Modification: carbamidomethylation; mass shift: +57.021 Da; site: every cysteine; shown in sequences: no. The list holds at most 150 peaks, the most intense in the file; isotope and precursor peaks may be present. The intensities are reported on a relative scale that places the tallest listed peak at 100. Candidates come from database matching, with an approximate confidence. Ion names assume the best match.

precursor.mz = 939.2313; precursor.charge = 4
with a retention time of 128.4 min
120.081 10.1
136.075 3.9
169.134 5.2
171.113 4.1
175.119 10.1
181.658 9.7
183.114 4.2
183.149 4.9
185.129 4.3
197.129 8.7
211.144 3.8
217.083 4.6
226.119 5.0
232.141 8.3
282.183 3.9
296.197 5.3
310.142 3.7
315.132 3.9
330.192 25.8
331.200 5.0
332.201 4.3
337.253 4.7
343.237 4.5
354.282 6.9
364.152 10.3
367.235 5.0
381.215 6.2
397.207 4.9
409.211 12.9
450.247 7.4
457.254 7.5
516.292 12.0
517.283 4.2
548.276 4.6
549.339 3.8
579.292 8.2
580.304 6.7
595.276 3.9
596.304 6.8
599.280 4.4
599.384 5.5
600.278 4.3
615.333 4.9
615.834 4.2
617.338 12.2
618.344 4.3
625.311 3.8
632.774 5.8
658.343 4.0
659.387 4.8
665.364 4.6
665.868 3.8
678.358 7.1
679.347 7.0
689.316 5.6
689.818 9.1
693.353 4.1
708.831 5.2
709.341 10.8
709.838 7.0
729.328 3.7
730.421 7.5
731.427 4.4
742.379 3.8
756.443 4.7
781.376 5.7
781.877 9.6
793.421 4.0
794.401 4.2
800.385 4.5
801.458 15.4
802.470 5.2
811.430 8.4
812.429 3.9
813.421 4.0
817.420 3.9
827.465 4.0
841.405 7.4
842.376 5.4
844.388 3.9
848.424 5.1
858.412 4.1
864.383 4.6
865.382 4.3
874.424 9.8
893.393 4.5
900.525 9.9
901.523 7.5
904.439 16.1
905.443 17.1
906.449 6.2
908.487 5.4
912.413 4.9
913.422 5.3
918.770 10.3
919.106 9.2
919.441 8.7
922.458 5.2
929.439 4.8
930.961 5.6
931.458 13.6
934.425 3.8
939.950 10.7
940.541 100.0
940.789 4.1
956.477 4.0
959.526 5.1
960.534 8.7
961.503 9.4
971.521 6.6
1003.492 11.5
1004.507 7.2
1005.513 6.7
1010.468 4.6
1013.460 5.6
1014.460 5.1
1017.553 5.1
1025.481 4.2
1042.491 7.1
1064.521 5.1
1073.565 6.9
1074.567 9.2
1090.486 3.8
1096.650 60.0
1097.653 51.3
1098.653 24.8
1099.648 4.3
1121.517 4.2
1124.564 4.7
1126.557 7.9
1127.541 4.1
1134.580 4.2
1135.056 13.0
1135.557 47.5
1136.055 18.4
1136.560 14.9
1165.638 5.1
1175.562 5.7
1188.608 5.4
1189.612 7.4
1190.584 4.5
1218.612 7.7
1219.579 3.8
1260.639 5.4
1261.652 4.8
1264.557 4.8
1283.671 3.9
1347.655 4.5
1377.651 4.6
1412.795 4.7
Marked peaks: {"1096.650": "y11", "1097.653": "y11+i", "1098.653": "y11+2i", "801.458": "y8", "617.338": "y6", "516.292": "y5", "175.119": "y1", "900.525": "y9", "232.141": "y2", "730.421": "y7", "901.523": "y9+i", "731.427": "y7+i", "618.344": "y6+i", "1099.648": "y11+3i"}
Interpretation: VGVCMATSGPGATNLVTPLADAQMDSIPVVAITGQVGR
Confidence: uncertain

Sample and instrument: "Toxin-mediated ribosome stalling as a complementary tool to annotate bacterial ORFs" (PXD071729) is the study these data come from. The origin of the sample is Mycobacterium tuberculosis H37Rv. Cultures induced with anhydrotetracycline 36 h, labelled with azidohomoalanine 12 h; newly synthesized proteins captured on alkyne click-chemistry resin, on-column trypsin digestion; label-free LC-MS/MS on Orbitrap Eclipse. Cleavage enzyme: trypsin. The instrument was Orbitrap Eclipse.